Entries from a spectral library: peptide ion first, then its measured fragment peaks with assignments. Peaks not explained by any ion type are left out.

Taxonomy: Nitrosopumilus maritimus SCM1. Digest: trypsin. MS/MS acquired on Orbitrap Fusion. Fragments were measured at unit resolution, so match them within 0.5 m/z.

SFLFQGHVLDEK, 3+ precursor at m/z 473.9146
798.37(15) "y7 isotope"
797.41(24) "y7"
603.41(11) "y5"
593.37(10) "y10++"
536.76(9) "y9++"
504.26(12) "y4"
463.31(9) "y8++"
391.19(8) "y3"
276.18(27) "y2"
258.15(28) "y2-H2O"
235.13(27) "b2"
207.18(100) "a2"
147.10(23) "y1"
129.12(37) "y1-H2O"
120.10(81) "imm. F"
Probability correct: 99%